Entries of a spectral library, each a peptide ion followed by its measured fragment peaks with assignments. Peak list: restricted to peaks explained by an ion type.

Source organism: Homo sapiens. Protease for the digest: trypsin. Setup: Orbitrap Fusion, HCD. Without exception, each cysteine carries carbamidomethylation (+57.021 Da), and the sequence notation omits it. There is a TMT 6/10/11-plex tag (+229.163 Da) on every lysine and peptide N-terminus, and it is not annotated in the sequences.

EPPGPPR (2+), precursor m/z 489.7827
[
- 112.087 (3) (imm. R-17)
- 158.092 (2) (y1-17)
- 175.119 (16) (y1)
- 230.170 (32) (tag ion)
- 252.133 (2) (PPG internal)
- 255.145 (6) (y2-17)
- 262.153 (3) (y5^2)
- 310.679 (6) (y6^2)
- 331.218 (25) (a1)
- 352.198 (10) (y3-17)
- 359.213 (60) (b1)
- 369.224 (3) (y3)
- 426.246 (4) (y4)
- 456.265 (7) (b2)
- 480.779 (3) (precursor-18^2)
- 506.272 (2) (y5-17)
- 523.298 (8) (y5)
- 582.345 (2) (a4)
- 603.326 (12) (y6-17)
- 610.340 (62) (b4)
- 620.352 (100) (y6)
- 707.391 (3) (b5)
]
Confidence: 0.99

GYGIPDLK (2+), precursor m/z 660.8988
[
- 136.076 (10) (imm. Y)
- 183.149 (10) (IP-28 internal)
- 211.144 (5) (IP internal)
- 230.170 (59) (tag ion)
- 287.191 (13) (b1)
- 376.275 (48) (y1)
- 422.260 (9) (a2)
- 450.255 (14) (b2)
- 489.360 (77) (y2)
- 507.276 (34) (b3)
- 592.366 (38) (a4)
- 620.361 (71) (b4)
- 651.892 (6) (precursor-18^2)
- 652.397 (7) (precursor-18^2 iso1)
- 701.441 (100) (y4)
- 814.526 (5) (y5)
- 832.441 (59) (b6)
- 871.548 (13) (y6)
- 945.526 (7) (b7)
- 1034.610 (7) (y7)
]
Confidence: 0.99

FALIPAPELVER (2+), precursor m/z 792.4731
[
- 120.081 (8) (imm. F)
- 175.119 (27) (y1)
- 199.108 (3) (PE-28 internal)
- 227.103 (7) (PE internal)
- 229.118 (3) (VE internal)
- 230.170 (41) (tag ion)
- 340.187 (3) (PEL internal)
- 349.245 (8) (a1)
- 377.238 (22) (b1)
- 395.193 (5) (PAPE internal)
- 420.282 (5) (a2)
- 439.255 (3) (PELV internal)
- 448.276 (34) (b2)
- 508.277 (4) (PAPEL internal)
- 516.314 (13) (y4)
- 533.367 (6) (a3)
- 561.360 (66) (b3)
- 607.349 (3) (PAPELV internal)
- 646.451 (8) (a4)
- 674.444 (65) (b4)
- 725.383 (3) (y6-17)
- 742.412 (5) (y6)
- 783.966 (3) (precursor-17^2)
- 813.447 (4) (y7)
- 842.532 (16) (b6)
- 893.473 (5) (y8-17)
- 910.500 (100) (y8)
- 1023.584 (20) (y9)
- 1068.633 (5) (b8)
- 1136.668 (20) (y10)
- 1207.705 (29) (y11)
]
Confidence: 0.99